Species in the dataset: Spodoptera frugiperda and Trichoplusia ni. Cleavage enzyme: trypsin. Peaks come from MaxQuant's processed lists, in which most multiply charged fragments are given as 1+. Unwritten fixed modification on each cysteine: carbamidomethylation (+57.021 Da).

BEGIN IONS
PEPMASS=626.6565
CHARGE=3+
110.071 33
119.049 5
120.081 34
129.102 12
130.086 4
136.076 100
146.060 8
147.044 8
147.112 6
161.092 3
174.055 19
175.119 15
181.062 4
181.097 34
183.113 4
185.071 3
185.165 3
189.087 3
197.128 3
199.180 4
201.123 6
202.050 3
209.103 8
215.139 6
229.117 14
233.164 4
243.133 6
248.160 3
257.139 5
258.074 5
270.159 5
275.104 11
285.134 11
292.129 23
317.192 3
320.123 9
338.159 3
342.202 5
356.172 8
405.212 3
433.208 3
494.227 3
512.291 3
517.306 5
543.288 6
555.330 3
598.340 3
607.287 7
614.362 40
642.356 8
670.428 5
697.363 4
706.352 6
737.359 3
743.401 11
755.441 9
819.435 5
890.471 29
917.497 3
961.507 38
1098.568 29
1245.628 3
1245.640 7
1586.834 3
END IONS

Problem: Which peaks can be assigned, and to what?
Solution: 175.119 = y1 | 317.192 = y3 | 517.306 = y5 | 614.362 = y6 | 743.401 = y7 | 890.471 = y8 | 961.507 = y9 | 1098.568 = y10 | 1245.640 = y11 | 1586.834 = y14 | 292.129 = b2 | 275.104 = b2-NH3 | 183.113 = int(SI-H2O) | 201.123 = int(SI) | 209.103 = int(HA) | 215.139 = int(EI-CO) | 229.117 = int(VE) | 243.133 = int(EI) | 257.139 = int(FH-CO) | 285.134 = int(FH) | 342.202 = int(VEI) | 356.172 = int(FHA) | 110.071 = H immonium | 120.081 = F immonium | 136.076 = Y immonium

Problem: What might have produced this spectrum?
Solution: YQVEIFHAFEPSIAAR
Confidence: firm